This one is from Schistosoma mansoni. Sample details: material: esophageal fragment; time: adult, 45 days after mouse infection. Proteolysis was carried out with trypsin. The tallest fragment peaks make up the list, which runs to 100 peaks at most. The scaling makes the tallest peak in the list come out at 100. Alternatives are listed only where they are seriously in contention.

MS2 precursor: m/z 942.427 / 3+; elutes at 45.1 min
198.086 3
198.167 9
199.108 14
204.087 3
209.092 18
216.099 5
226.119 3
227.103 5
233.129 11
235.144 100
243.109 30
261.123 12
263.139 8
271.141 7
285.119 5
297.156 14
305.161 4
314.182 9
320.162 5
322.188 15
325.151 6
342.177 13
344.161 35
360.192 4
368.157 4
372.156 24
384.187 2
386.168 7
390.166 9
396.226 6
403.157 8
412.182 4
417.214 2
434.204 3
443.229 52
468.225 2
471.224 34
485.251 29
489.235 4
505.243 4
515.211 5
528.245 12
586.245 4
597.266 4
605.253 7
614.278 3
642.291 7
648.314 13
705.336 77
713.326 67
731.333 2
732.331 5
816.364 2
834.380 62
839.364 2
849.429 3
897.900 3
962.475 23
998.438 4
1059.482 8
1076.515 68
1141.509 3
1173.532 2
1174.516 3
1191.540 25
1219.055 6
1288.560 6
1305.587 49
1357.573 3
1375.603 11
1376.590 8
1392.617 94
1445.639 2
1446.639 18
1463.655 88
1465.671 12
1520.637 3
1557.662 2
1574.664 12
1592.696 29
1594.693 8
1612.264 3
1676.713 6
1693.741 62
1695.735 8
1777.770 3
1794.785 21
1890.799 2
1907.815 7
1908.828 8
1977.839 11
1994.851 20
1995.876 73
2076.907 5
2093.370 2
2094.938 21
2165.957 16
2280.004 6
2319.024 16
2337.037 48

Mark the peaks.
y2 = 322.188, y3 = 485.251, y4 = 648.314, y5 = 705.336, y6 = 834.380, y7 = 962.475, y8 = 1076.515, y9 = 1191.540, y10 = 1305.587, y11 = 1392.617, y12 = 1463.655, y12²⁺ = 732.331, y13 = 1592.696, y14 = 1693.741, y15 = 1794.785, y15²⁺ = 897.900, y16 = 1908.828, y17 = 1995.876, y17²⁺ = 998.438, y18 = 2094.938, y19 = 2165.957, y20 = 2280.004, y21 = 2337.037, b2 = 227.103, b3 = 390.166, b4 = 489.235, b7 = 731.333, y2-NH3 = 305.161, y3-NH3 = 468.225, y6-H2O = 816.364, y8-NH3 = 1059.482, y9-H2O = 1173.532, y9-NH3 = 1174.516, y10-NH3 = 1288.560, y11-NH3 = 1375.603, y12-H2O = 1445.639, y12-NH3 = 1446.639, y14-NH3 = 1676.713, y15-NH3 = 1777.770, y21-H2O = 2319.024, b2-H2O = 209.092, b3-H2O = 372.156, b4-H2O = 471.224, b5-H2O = 528.245, b6-H2O = 642.291, b7-H2O = 713.326, a2 = 199.108, int NT-H2O = 198.086, int NT = 216.099, int PY-CO = 233.129, int YV-CO = 235.144, int GNA = 243.109, int PY = 261.123, int YV = 263.139, int VGN = 271.141, int YVG = 320.162, int VGNA = 342.177, int PYV = 360.192, int PYVG = 417.214, int YVGN = 434.204

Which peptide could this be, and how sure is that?
1) EPYVGNAVSNTTEASNDNKEGYYFR | 99%

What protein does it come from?
dihydropyrimidinase (A0A3Q0KI64), residues 517 to 541.

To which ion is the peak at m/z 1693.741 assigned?
m/z 1693.741: y14, the last 14 residues (TEASNDNKEGYYFR), charge 1+.

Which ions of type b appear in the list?
b2, b3, b4 and b7.

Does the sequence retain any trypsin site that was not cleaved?
1, located after K19.